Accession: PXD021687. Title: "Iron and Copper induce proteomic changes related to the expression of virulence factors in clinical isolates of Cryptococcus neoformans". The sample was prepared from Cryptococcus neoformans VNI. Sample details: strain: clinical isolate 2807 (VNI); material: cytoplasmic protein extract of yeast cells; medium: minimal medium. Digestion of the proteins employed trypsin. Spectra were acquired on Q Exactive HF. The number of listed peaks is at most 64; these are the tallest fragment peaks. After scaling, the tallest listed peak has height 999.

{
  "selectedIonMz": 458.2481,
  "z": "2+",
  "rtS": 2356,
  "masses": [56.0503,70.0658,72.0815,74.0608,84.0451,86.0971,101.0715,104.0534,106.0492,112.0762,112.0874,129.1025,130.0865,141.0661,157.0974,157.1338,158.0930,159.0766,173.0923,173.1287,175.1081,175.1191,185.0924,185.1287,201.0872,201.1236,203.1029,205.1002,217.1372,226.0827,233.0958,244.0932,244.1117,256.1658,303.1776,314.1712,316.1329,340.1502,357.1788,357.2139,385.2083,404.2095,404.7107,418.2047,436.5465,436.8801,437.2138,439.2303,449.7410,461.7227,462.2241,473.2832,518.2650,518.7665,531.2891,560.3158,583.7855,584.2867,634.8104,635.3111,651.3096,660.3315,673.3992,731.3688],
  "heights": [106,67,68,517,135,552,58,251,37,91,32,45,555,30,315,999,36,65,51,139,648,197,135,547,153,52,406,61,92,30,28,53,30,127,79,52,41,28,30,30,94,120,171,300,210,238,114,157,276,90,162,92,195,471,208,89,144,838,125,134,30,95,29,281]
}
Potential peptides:
1) AIAELGADR - 0.99
Mods: none; Monoisotopic mass: 914.4821 Da; Bonds covered: 5 of 8; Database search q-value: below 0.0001; Organism: Cryptococcus neoformans; Neutral mass: 914.482 Da
Fragment assignments:
  84.0451 immonium E-H2O
  86.0971 immonium L/I
  112.0874 immonium R-NH3
  157.1338 a2
  158.0930 y1-NH3
  175.1191 y1
  185.1287 b2
  244.0932 int. GAD
  256.1658 b3
  314.1712 int. IAE
  357.1788 y7-H2O 2+
  357.2139 a4
  385.2083 b4
  418.2047 y4
  531.2891 y5
  660.3315 y6
  731.3688 y7